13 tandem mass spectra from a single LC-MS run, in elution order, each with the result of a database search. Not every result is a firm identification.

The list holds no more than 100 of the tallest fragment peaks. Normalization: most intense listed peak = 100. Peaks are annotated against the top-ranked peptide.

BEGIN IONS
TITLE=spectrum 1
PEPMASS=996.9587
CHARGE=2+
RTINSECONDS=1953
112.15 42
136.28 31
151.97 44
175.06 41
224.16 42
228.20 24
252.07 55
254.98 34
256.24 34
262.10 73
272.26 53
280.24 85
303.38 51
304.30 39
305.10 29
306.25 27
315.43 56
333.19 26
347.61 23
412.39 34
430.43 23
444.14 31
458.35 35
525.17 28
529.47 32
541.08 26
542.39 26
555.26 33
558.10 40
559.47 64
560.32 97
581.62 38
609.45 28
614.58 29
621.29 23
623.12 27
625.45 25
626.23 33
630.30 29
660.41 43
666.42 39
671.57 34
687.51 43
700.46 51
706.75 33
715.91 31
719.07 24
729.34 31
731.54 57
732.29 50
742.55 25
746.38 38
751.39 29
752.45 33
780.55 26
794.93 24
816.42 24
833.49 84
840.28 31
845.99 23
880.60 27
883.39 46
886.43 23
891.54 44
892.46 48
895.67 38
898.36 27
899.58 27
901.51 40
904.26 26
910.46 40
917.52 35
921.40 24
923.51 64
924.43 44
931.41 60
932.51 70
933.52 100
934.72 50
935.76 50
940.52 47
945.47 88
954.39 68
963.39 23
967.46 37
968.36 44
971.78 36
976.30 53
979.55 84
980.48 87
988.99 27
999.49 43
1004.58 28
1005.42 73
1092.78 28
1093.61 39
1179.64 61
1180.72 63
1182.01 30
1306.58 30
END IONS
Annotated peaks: 272.26 y2 | 660.41 y6 | 731.54 y7 | 933.52 y9 | 1004.58 y10 | 1306.58 y13 | 840.28 y16 2+ | 315.43 b2 | 430.43 b3 | 687.51 b5 | 412.39 b3-H2O | 542.39 b4-NH3 or y5-NH3 | 559.47 y5 or b4
Best match: EK(cam)DEQQSSATTATGETPR, probability 0.70; else anything else, probability 0.30
Precursor neutral mass: 1991.903 Da

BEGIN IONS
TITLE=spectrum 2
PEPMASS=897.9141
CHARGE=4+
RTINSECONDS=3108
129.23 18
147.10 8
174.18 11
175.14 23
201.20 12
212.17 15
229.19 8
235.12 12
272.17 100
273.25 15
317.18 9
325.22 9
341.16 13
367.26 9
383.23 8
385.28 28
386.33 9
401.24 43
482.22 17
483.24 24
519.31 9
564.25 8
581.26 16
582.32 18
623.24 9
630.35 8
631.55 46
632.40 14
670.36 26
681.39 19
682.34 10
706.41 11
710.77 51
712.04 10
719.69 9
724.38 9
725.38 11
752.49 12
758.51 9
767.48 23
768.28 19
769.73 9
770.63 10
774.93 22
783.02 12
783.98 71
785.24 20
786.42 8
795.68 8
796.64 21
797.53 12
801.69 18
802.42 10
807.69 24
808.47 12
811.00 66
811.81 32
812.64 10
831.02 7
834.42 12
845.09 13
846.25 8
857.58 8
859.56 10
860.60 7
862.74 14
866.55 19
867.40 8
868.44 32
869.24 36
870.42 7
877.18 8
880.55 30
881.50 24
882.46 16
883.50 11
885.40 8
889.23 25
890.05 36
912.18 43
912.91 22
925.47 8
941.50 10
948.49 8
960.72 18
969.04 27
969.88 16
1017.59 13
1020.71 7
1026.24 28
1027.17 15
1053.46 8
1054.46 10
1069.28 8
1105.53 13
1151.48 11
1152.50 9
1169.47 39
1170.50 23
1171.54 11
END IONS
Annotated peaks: 175.14 y1 | 272.17 y2 | 401.24 y3 | 868.44 y7 | 483.24 y8 2+ | 631.55 y11 2+ | 767.48 y14 2+ | 811.00 y15 2+ | 912.18 y17 2+ | 969.04 y18 2+ | 1026.24 y19 2+ | 229.19 b2 | 385.28 b3 | 482.22 b4 | 925.47 b8 | 1054.46 b9 | 1169.47 b10 | 383.23 y3-H2O | 948.49 y8-NH3 | 367.26 b3-H2O | 1151.48 b10-H2O | 201.20 a2 or y3 2+ | 386.33 b3 13C | 1170.50 b10 13C
Best match: EVRPPAGW(diox)EDPNGTNNSDSNGTPQAPRPVDEPR, probability 0.85; else anything else, probability 0.15
Chemical formula: C148H226N48O57; Error: +0.3 ppm; Explained intensity: 36%; Precursor neutral mass: 3587.627 Da

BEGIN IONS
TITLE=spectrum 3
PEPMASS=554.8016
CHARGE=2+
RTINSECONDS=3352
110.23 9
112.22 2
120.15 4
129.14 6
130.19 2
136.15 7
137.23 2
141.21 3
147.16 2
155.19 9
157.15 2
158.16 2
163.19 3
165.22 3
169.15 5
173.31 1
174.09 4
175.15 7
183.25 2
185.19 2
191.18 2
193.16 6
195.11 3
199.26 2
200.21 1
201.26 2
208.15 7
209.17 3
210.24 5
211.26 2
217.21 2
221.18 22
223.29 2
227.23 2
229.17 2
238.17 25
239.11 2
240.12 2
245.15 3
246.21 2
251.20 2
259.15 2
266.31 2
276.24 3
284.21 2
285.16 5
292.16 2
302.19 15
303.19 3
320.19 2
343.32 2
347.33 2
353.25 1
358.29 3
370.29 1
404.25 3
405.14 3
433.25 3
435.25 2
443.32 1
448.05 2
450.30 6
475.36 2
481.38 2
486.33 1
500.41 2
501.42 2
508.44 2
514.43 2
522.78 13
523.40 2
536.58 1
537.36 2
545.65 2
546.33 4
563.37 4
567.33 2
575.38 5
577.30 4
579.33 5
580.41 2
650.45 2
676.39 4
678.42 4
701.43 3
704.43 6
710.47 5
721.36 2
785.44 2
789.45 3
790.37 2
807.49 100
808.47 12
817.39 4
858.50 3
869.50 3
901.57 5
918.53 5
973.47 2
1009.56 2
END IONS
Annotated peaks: 175.15 y1 | 303.19 y3 | 450.30 y4 | 563.37 y5 | 710.47 y6 | 807.49 y7 | 174.09 b1 | 302.19 b2 | 229.17 y2-NH3 | 433.25 y4-NH3 | 918.53 y8-NH3 | 284.21 b2-H2O | 120.15 F immonium | 808.47 y7 13C
Best match: (ac)-MKPFIFGAR, probability 0.85; else anything else, probability 0.15
Chemical formula: C53H81N13O11S; Error: -1.1 ppm; Explained intensity: 37%; Precursor neutral mass: 1107.589 Da

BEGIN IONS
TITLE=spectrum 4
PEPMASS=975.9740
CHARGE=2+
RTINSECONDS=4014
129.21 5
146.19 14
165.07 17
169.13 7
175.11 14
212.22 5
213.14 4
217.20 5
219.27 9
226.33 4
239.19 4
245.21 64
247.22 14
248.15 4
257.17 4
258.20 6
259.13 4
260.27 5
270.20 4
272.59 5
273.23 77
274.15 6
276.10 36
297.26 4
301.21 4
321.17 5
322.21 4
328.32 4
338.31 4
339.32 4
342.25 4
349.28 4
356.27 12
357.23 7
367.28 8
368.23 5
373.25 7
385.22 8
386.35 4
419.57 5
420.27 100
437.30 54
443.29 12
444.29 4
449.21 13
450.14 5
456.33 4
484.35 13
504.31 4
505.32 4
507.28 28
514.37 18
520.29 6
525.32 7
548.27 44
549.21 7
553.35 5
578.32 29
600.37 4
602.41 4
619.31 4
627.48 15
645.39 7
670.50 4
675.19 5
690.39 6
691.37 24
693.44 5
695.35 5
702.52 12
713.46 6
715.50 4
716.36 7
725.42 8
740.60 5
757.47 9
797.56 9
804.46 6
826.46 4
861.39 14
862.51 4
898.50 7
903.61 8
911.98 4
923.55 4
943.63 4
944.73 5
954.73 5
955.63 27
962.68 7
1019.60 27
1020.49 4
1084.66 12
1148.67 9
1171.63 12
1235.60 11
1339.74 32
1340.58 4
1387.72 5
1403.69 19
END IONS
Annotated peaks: 175.11 y1 | 322.21 y2 | 507.28 y5 | 578.32 y6 | 691.37 y7 | 804.46 y8 | 861.39 y9 | 1019.60 y11 | 1148.67 y12 | 1235.60 y13 | 1403.69 y15 | 702.52 y15 2+ | 420.27 b3 | 548.27 b4 | 645.39 b5 | 716.36 b6 | 757.47 y16-H2O 2+ | 520.29 a4 | 549.21 b4 13C | 862.51 y9 13C | 1020.49 y11 13C
Best match: (ac)-VFMQPASEGTGIIAGGAM(ox)R, probability 0.90
Chemical formula: C83H135N23O27S2; Error: -0.2 ppm; Explained intensity: 34%; Precursor neutral mass: 1949.933 Da

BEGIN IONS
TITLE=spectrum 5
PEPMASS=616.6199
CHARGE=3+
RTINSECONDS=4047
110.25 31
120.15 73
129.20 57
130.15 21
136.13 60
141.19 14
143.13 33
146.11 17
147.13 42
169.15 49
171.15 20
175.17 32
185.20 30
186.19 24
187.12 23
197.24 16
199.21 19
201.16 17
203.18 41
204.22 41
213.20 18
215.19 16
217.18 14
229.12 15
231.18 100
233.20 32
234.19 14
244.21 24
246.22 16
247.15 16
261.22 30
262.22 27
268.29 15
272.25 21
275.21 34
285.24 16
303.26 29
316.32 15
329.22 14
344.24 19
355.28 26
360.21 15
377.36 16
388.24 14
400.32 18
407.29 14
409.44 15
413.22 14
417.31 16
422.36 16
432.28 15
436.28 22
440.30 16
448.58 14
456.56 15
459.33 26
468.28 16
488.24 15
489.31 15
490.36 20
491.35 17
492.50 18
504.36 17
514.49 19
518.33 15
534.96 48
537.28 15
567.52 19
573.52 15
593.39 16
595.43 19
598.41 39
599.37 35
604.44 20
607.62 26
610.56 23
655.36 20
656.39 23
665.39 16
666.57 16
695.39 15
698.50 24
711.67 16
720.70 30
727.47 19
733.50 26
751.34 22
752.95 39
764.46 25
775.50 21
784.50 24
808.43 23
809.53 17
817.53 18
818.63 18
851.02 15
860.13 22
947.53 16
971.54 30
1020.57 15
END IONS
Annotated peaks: 147.13 y1 | 204.22 y2 | 303.26 y3 | 432.28 y4 | 775.50 y7 | 514.49 y9 2+ | 695.39 y12 2+ | 752.95 y13 2+ | 231.18 b2 | 344.24 b3 | 459.33 b4 | 537.28 b9 2+ | 129.20 y1-H2O | 285.24 y3-H2O | 656.39 y6-H2O | 213.20 b2-H2O | 146.11 a1 | 203.18 a2 | 110.25 H immonium | 120.15 F immonium
Best match: (+26)-FGIDM(ox)NTDHTLEEVGK, probability 0.85; else anything else, probability 0.15
Error: -1.5 ppm; Explained intensity: 28%; Precursor neutral mass: 1846.838 Da

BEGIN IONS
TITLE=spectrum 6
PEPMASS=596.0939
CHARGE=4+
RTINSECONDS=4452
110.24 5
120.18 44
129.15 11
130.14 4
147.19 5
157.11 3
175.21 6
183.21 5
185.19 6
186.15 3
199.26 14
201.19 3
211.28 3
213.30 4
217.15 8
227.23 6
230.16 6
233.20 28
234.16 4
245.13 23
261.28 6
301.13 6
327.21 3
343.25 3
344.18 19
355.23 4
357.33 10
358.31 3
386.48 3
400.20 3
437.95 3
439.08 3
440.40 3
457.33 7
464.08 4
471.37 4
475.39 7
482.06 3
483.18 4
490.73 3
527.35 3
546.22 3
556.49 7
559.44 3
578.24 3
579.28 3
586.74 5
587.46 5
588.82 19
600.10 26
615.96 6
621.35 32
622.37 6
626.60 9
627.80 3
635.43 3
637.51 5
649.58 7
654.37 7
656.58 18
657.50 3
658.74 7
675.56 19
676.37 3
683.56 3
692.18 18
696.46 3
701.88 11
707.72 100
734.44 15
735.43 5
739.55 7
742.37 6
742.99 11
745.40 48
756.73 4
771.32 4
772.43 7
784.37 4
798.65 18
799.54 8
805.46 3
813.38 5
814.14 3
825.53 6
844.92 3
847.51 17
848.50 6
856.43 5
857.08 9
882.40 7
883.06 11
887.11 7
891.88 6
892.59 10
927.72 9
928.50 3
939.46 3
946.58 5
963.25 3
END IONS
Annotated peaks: 588.82 y5 | 701.88 y6 | 798.65 y7 | 600.10 y11 2+ | 656.58 y12 2+ | 692.18 y13 2+ | 927.72 y18 2+ | 626.60 b13-H2O 2+
Best match: LLDNAAADLTAISGQKPLITKAR at M+1, probability 0.99
Chemical formula: C104H182N30O33; Explained intensity: 14%; Precursor neutral mass: 2380.346 Da (M+1 peak)

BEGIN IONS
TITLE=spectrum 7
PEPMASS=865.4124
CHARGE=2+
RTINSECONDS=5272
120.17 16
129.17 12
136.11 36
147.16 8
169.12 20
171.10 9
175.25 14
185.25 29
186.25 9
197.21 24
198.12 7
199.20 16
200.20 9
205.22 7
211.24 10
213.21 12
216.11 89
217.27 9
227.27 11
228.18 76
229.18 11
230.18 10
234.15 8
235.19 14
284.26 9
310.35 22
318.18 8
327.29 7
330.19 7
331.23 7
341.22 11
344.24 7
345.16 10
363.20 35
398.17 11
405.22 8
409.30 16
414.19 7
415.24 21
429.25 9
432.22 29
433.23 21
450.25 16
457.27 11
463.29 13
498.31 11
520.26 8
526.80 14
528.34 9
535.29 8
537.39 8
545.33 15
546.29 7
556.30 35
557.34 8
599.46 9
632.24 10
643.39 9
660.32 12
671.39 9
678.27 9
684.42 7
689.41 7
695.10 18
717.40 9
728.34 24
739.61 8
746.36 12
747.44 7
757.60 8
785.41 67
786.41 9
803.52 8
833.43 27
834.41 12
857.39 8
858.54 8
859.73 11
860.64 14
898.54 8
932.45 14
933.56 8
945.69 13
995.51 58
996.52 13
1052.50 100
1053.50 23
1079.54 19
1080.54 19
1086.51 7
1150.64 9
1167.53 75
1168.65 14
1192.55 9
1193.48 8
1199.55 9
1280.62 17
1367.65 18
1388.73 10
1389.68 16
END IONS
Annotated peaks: 175.25 y1 | 409.30 y3 | 556.30 y4 | 671.39 y5 | 728.34 y6 | 785.41 y7 | 898.54 y8 | 995.51 y9 | 498.31 y9 2+ | 1052.50 y10 | 526.80 y10 2+ | 1167.53 y11 | 1280.62 y12 | 1367.65 y13 | 684.42 y13 2+ | 216.11 b2 | 363.20 b3 | 450.25 b4 | 678.27 b6 | 345.16 b3-H2O | 432.22 b4-H2O | 545.33 b5-H2O | 660.32 b6-H2O | 717.40 b7-H2O | 535.29 a5 | 120.17 F immonium | 557.34 y4 13C | 786.41 y7 13C | 996.52 y9 13C | 1053.50 y10 13C | 1168.65 y11 13C
Best match: TNFSLN(deam)GPLGGDFSFR, probability 0.99
Chemical formula: C78H112N20O25; Error: -0.3 ppm; Explained intensity: 47%; Precursor neutral mass: 1728.810 Da

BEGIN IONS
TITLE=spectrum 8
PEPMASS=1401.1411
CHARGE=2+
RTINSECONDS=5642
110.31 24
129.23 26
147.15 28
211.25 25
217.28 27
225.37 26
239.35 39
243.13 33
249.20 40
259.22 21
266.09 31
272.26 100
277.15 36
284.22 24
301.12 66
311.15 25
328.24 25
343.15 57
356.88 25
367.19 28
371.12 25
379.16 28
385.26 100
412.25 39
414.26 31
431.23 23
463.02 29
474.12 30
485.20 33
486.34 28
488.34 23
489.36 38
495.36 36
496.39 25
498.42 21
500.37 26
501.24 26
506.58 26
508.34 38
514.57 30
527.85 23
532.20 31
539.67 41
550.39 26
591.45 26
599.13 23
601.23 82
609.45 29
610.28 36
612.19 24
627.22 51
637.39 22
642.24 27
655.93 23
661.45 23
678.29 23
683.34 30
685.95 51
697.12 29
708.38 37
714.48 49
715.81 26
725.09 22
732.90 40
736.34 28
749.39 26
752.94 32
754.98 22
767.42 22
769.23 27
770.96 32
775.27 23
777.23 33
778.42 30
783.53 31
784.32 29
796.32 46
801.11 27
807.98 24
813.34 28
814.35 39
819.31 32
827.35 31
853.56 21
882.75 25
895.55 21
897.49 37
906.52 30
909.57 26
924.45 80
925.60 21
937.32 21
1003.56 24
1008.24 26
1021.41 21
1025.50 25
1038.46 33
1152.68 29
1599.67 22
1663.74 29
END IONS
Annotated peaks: 147.15 y1 | 284.22 y2 | 385.26 y3 | 498.42 y4 | 627.22 y5 | 714.48 y6 | 827.35 y7 | 924.45 y8 | 1038.46 y9 | 1152.68 y10 | 909.57 y15 2+ | 277.15 b2 | 897.49 b8 | 129.23 y1-H2O | 266.09 y2-H2O | 367.19 y3-H2O | 609.45 y5-H2O | 259.22 b2-H2O | 550.39 b5-H2O | 637.39 b6-H2O | 767.42 b7-NH3 | 249.20 a2 | 110.31 H immonium | 925.60 y8 13C
Best match: EFFGSSQ(deam)LSQFM(ox)DQNNPLSEITHK, probability 0.90
Chemical formula: C122H181N31O43S; Error: +0.9 ppm; Explained intensity: 26%; Precursor neutral mass: 2800.268 Da

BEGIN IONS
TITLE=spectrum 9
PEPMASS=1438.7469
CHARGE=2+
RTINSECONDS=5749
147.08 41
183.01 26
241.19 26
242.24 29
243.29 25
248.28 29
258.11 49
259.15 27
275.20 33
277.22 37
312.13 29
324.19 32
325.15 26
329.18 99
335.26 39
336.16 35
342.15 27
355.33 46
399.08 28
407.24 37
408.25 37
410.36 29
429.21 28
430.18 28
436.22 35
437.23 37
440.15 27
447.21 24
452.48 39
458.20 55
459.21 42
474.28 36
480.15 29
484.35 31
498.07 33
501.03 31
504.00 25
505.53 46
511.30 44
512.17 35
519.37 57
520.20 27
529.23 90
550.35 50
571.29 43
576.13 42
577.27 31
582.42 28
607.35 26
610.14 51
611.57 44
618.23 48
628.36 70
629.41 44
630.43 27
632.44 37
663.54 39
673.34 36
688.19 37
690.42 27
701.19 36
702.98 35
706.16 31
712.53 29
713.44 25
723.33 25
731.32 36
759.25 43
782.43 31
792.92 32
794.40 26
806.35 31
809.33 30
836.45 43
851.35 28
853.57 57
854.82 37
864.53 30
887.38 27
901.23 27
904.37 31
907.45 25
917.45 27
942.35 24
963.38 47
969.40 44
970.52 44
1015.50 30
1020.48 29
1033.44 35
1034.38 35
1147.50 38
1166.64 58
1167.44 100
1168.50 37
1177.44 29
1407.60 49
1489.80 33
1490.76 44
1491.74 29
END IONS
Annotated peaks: 147.08 y1 | 248.28 y2 | 335.26 y3 | 436.22 y4 | 550.35 y5 | 663.54 y6 | 853.57 y7 | 1166.64 y10 | 1489.80 y13 | 329.18 b3 | 458.20 b4 | 529.23 b5 | 628.36 b6 | 904.37 b8 | 1033.44 b9 | 183.01 b2-H2O | 312.13 b3-NH3 | 440.15 b4-H2O | 511.30 b5-H2O | 887.38 b8-NH3 | 1015.50 b9-H2O
Best match: SLQEAVM(ox)EEIIKPILPSEW(kyn)LNTSTK, probability 0.90
Chemical formula: C127H210N30O43S; Error: -3.3 ppm; Explained intensity: 25%; Precursor neutral mass: 2875.479 Da

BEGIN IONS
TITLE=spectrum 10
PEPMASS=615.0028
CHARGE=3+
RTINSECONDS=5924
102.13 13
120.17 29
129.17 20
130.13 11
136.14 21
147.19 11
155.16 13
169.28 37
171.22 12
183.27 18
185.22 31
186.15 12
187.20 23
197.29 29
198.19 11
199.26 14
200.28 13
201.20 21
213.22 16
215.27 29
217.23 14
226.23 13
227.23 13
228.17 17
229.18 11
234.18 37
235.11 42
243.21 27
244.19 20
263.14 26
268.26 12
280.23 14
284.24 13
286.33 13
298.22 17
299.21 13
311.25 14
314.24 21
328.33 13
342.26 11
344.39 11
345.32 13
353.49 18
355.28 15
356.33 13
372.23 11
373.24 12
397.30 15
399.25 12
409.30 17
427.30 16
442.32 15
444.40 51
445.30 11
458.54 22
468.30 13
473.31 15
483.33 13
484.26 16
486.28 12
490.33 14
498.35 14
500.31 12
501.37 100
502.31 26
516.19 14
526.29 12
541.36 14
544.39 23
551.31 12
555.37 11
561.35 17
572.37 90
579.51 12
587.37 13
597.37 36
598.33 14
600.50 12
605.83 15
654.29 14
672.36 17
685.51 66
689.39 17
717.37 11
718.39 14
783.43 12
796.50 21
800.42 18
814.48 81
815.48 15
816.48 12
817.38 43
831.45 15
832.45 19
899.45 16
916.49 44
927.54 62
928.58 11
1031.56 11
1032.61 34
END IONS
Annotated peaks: 147.19 y1 | 234.18 y2 | 444.40 y4 | 501.37 y5 | 572.37 y6 | 685.51 y7 | 814.48 y8 | 927.54 y9 | 263.14 b2 | 490.33 b4 | 561.35 b5 | 689.39 b6 | 817.38 b7 | 916.49 b8 | 129.17 y1-H2O | 427.30 y4-NH3 | 483.33 y5-H2O | 555.37 y6-NH3 | 800.42 b7-NH3 | 235.11 a2 | 120.17 F immonium | 445.30 y4 13C | 502.31 y5 13C | 815.48 y8 13C | 928.58 y9 13C
Best match: N(deam)FINAQQVIELAGPLSK, probability 0.90; else NFIN(deam)AQQVIELAGPLSK, probability 0.05
Chemical formula: C83H135N21O26; Error: -1.2 ppm; Explained intensity: 42%; Precursor neutral mass: 1841.987 Da

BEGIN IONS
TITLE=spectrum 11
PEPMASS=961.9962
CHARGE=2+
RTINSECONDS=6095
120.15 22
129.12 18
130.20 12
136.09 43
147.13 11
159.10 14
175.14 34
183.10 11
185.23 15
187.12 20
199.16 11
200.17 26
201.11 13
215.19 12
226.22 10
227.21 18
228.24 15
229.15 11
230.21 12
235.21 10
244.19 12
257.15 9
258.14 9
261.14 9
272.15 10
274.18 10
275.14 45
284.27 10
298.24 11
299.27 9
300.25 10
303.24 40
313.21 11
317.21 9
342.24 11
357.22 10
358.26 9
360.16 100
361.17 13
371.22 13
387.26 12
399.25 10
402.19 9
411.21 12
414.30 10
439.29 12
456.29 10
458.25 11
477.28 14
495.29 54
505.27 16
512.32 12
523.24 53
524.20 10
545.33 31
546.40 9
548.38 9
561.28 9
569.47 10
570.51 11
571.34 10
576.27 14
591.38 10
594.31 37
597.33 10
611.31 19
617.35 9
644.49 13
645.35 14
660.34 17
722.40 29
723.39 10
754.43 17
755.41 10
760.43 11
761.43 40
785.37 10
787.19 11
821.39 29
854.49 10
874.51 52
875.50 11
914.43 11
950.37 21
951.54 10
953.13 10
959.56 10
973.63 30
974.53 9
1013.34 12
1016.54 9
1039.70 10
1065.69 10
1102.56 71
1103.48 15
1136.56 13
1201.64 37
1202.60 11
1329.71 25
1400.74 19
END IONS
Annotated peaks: 175.14 y1 | 274.18 y2 | 387.26 y3 | 458.25 y4 | 545.33 y5 | 660.34 y6 | 761.43 y7 | 874.51 y8 | 973.63 y9 | 1102.56 y10 | 1201.64 y11 | 1329.71 y12 | 1400.74 y13 | 303.24 b2 | 360.16 b3 | 523.24 b4 | 594.31 b5 | 722.40 b6 | 821.39 b7 | 950.37 b8 | 257.15 y2-NH3 | 342.24 b3-H2O | 505.27 b4-H2O | 576.27 b5-H2O | 275.14 a2 | 495.29 a4 | 953.13 precursor-H2O 2+ | 120.15 F immonium | 136.09 Y immonium | 361.17 b3 13C | 524.20 b4 13C | 546.40 y5 13C | 723.39 b6 13C | 875.50 y8 13C | 951.54 b8 13C | 974.53 y9 13C | 1103.48 y10 13C | 1202.60 y11 13C
Best match: (+26)-EFGYAQVEVLTDSALVR, probability 0.90
Error: -0.4 ppm; Explained intensity: 58%; Precursor neutral mass: 1921.978 Da

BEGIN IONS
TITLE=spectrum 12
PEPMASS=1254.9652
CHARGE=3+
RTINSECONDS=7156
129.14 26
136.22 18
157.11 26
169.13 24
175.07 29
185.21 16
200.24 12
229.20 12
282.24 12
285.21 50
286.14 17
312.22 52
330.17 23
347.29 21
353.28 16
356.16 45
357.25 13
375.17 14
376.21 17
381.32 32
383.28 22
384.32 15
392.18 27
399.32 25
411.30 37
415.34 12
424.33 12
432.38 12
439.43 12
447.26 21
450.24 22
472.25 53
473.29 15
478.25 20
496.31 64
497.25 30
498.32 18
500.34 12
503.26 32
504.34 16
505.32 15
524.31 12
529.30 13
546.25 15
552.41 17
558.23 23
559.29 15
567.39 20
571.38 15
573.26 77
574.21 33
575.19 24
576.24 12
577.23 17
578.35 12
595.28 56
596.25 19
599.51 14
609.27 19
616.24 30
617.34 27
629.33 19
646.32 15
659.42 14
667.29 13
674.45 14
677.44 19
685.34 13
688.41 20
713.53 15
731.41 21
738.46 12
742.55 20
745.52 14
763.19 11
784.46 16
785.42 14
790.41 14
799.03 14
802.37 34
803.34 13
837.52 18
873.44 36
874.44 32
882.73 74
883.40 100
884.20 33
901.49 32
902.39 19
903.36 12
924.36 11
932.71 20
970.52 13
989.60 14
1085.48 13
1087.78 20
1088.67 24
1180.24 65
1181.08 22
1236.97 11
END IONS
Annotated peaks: no ion series assigned
Best match: not identified
Precursor neutral mass: 3761.874 Da

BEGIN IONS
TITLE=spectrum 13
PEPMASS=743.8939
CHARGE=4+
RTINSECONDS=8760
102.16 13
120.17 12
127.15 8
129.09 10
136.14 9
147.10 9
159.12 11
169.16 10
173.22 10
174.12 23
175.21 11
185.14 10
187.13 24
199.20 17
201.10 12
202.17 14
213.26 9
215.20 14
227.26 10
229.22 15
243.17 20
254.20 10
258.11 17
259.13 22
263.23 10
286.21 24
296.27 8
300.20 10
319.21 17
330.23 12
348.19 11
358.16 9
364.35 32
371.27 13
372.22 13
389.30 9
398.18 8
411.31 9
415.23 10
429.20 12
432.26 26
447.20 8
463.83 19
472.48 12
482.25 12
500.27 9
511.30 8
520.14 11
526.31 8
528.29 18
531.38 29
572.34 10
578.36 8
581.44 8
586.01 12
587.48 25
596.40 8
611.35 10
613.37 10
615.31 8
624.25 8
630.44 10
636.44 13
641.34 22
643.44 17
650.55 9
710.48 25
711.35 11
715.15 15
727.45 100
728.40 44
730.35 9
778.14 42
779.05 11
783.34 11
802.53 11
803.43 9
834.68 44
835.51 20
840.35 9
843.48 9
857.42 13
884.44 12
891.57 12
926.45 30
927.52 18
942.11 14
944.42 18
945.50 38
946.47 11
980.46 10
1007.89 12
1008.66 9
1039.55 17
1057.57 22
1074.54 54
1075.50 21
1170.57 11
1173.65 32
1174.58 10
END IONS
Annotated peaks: 147.10 y1 | 319.21 y3 | 432.26 y4 | 531.38 y5 | 630.44 y6 | 727.45 y7 | 364.35 y7 2+ | 528.29 b6 | 641.34 b7 | 857.42 b9 | 944.42 b10 | 1057.57 b11 | 715.15 b14 2+ | 129.09 y1-H2O | 926.45 b10-H2O | 1039.55 b11-H2O | 613.37 a7 or y6-NH3 | 1170.57 b12 or b22 2+ | 159.12 W immonium | 927.52 b10-H2O 13C
Best match: IGGNADLSESLLEEVTSLVEWPVVLTAK at M+3, probability 0.90
Chemical formula: C133H217N31O45; Explained intensity: 27%; Precursor neutral mass: 2971.546 Da (M+3 peak)

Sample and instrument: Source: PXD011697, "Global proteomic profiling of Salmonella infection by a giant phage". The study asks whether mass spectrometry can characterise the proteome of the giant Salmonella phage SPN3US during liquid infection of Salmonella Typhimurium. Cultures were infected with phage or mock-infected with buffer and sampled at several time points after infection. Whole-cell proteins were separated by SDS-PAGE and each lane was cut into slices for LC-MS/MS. Sample conditions: organism: Salmonella enterica serovar Typhimurium; material: cells; medium: M9CA medium with glucose. The digesting enzyme was trypsin. Acquisition was done on Orbitrap Fusion Lumos. Low-resolution MS/MS; allow 0.5 m/z on fragment masses.